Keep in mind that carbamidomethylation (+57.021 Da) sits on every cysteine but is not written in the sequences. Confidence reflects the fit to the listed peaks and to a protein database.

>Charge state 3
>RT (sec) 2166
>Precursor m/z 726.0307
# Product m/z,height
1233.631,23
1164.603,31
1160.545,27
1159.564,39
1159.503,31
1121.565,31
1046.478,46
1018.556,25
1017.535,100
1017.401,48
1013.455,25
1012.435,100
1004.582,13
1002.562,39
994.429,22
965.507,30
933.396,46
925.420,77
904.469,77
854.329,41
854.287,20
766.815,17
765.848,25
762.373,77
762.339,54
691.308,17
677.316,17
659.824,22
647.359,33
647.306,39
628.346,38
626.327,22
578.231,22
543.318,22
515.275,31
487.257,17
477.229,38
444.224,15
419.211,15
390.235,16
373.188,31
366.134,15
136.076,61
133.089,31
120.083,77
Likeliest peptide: YTHILFELFSYDAVSQDK
Match confidence: 0.99
Other possibilities: none
Monoisotopic mass: 2175.0524 Da
Mass error: +8.2 ppm
Matched intensity: 53%
Protein: C2 domain-containing protein (T265_13172, A0A074ZSL3)
Location: 171-188
Precursor neutral mass: 2175.070 Da
Stretches of unproven order: Y1-I4, F6-E7, A13-V14, S15-K18
Ions assigned: 477.229 = y4, 647.359 = y6, 762.373 = y7, 925.420 = y8, 1012.435 = y9, 1159.503 = y10, 515.275 = b4, 628.346 = b5, 904.469 = b7, 1017.535 = b8, 1164.603 = b9, 626.327 = b10 2+, 994.429 = y9-H2O, 765.848 = y13-H2O 2+, 1233.631 = b10-H2O, 366.134 = SYD internal, 120.083 = immonium F, 136.076 = immonium Y

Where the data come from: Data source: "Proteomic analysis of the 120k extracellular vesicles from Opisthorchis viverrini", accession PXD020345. Sampled organism(s): Opisthorchis viverrini. Peptides were generated by digestion with trypsin. MS used: TripleTOF 6600.